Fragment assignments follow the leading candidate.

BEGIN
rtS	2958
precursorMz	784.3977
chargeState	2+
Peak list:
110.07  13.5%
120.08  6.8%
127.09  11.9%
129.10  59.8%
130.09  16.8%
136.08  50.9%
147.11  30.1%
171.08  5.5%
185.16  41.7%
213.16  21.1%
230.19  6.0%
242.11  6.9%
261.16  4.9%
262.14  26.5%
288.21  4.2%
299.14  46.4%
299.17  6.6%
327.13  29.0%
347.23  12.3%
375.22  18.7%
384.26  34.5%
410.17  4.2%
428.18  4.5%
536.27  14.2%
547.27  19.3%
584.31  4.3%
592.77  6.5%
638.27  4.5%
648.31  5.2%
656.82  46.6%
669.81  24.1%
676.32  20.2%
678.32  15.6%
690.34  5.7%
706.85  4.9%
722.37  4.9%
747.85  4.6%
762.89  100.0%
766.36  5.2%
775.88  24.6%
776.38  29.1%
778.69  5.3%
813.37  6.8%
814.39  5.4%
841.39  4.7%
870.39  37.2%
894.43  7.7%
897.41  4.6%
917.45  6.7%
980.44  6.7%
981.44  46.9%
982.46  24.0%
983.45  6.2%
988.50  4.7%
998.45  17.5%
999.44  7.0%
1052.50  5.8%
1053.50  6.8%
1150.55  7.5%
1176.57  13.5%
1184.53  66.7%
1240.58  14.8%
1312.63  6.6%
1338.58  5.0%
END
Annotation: 147.11 y1 | 262.14 y2 | 375.22 y3 | 547.27 y5 | 676.32 y6 | 813.37 y7 | 870.39 y8 | 998.45 y9 | 1184.53 y10 | 592.77 y10²⁺ | 1312.63 y11 | 656.82 y11²⁺ | 384.26 b3 | 130.09 y1-NH3 | 980.44 y9-H2O | 648.31 y11-NH3²⁺ | 129.10 a1 | 775.88 parent-NH3²⁺ | 110.07 imm H | 776.38 parent-NH3²⁺+i
Putative IDs:
#1 [+43.0058]-LVKWQGHEGDIDK (secure)
PTMs: carbamylation on the N-terminus | Calculated monoisotopic mass: 1566.7791 Da | Mass error: +1.1 ppm | Intensity explained: 44% | Cleavages seen: 10 of 12 | Protein match: Beta-1,3-galactosyl-O-glycosyl-glycoprotein beta-1,6-N-acetylglucosaminyltransferase 3 (GCNT3, O95395) | Protein positions: 363-375 | Organism: Homo sapiens | Stretches of unproven order: L1-V2, G9-D10

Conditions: The sample was obtained from Homo sapiens. The sample: strain: LoVo. Enzyme: trypsin. Precursor fragmentation: HCD.